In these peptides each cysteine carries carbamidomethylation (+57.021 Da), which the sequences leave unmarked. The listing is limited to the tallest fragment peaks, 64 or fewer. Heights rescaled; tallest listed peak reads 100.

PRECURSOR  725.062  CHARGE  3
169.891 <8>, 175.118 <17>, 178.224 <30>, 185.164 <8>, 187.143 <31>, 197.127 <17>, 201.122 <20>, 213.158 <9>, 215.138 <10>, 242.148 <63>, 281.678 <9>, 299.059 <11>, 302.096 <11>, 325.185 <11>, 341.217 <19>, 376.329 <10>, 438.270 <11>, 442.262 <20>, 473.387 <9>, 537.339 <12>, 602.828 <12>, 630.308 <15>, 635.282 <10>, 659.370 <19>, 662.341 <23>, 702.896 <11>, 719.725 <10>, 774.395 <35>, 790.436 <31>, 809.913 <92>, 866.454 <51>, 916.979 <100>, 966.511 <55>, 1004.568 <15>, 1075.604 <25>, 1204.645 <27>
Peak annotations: y1 at 175.118; y6 at 662.341; y7 at 790.436; y9 at 1004.568; y10 at 1075.604; y11 at 1204.645; y11++ at 602.828; y12++ at 659.370; y14++ at 774.395; y15++ at 809.913; y16++ at 866.454; y17++ at 916.979; y18++ at 966.511; b3 at 242.148; b4 at 341.217; b5 at 442.262; b6-H2O at 537.339; internal IV-CO at 185.164; internal TL-CO at 187.143; internal TL-H2O at 197.127; internal VT at 201.122; internal IV at 213.158; internal TL at 215.138; internal ADD at 302.096
Proposed peptide: GAIVTLADDIEATLKASEISR
ID confidence: confident
Modifications: none
Formula: C93H161N25O34
Monoisotopic mass: 2172.1638 Da
Backbone bonds with an ion: 12 of 20
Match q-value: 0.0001
Neutral mass: 2172.164 Da

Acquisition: Digest: trypsin. The mass spectrometer used was Orbitrap Fusion Lumos, with HCD as the fragmentation method.